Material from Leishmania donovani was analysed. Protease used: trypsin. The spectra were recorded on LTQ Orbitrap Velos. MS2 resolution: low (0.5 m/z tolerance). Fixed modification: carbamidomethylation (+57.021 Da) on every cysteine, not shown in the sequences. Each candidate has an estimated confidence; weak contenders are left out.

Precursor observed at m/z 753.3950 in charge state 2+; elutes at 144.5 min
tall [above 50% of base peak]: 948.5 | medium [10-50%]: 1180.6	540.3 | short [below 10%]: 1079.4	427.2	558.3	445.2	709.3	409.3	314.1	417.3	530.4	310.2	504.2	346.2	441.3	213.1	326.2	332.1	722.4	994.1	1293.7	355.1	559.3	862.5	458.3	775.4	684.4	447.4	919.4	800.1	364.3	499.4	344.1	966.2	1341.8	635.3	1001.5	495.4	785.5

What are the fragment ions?
y(3) +LER at 417.3, y(4) +S at 504.2, y(5) +M at 635.3, y(6) +S at 722.4, y(8) +PE at 948.5, y(9) +M at 1079.4, y(10) +T at 1180.6, b(2) +VI at 213.1, b(3) +I at 326.2, b(4) +T at 427.2, b(5) +M at 558.3, b(4)-H2O at 409.3, a(5) at 530.4, b(5)-H2O or y(9)(2+) at 540.3, b(5) 13C at 559.3

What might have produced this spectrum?
VIITMPESMSLER - 99%

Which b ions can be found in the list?
b2, b3, b4 and b5.

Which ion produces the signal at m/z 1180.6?
The peak at m/z 1180.6 is assigned to y(10), which represents the last 10 residues (TMPESMSLER), charge 1+.

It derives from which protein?
cysteine synthase (CGC20_28120, A0A3S5H833), residues 98 to 110; the same sequence is also encoded elsewhere (other genes: 1).

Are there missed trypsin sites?
Zero missed sites.